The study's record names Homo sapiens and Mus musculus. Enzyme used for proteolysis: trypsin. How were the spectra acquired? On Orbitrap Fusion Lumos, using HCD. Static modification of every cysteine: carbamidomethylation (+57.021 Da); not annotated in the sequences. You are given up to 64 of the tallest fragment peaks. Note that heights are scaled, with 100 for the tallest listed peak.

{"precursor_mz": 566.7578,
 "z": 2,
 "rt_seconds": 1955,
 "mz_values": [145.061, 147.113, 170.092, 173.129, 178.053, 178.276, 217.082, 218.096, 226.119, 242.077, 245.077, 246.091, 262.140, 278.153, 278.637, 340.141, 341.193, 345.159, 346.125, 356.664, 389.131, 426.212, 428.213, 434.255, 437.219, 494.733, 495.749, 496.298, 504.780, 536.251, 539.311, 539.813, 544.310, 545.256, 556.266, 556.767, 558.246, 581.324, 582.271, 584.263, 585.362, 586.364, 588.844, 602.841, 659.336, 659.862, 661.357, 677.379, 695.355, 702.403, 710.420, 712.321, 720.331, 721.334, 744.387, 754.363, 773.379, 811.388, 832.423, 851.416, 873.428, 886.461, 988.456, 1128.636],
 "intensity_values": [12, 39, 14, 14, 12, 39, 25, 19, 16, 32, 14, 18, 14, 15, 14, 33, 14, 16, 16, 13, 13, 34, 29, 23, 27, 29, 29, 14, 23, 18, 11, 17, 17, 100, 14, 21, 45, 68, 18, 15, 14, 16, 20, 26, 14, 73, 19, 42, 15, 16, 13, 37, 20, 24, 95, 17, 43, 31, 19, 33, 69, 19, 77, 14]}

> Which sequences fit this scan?
* (+43.01)-TDEYFRMK, good, 90%

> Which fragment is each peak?
y1: 147.113
y2: 278.153
y3: 434.255
y4: 581.324
y5: 744.387
y6: 873.428
y6^2: 437.219
y7: 988.456
y7^2: 494.733
b1: 145.061
b3: 389.131
y6-18^2: 428.213
b2-18: 242.077
precursor-17^2: 558.246